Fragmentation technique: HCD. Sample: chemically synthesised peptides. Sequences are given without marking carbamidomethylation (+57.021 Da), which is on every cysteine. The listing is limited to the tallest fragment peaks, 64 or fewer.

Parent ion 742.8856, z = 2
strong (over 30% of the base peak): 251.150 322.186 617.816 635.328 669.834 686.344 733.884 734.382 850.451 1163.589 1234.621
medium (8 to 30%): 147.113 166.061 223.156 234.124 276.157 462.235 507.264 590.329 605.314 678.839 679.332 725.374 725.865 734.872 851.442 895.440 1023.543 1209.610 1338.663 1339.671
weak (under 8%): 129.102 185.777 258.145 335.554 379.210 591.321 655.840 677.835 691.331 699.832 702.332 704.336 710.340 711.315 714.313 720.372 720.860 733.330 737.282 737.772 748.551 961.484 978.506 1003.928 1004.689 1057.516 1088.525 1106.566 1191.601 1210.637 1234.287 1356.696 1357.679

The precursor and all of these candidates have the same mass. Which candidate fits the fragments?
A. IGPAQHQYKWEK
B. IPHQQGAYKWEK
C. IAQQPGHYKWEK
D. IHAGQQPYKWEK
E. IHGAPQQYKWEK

IHAGQQPYKWEK, candidate D. Matching b and y ions: 11 for A, 11 for B, 11 for C, 22 for D and 16 for E.

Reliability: 99%
Assignments: y1 +K 147.113 | y2 +E 276.157 | y3 +W 462.235 | y4 +K 590.329 | y6 +PY 850.451 | y7 +Q 978.506 | y8 +Q 1106.566 | y9 +G 1163.589 | y10 +A 1234.621 | y10++ 617.816 | y11++ +H 686.344 | b2 +IH 251.150 | b3 +A 322.186 | b4 +G 379.210 | b5 +Q 507.264 | b6 +Q 635.328 | b8 +PY 895.440 | b9 +K 1023.543 | b10 +W 1209.610 | b10++ 605.314 | b11 +E 1338.663 | b11++ 669.834 | y1-H2O 129.102 | y2-H2O 258.145 | y7-NH3 961.484 | y11-NH3++ 677.835 | b10-H2O 1191.601 | a2 223.156 | prec-H2O++ 733.884 | prec-NH3++ 734.382 | b11 isotope 1339.671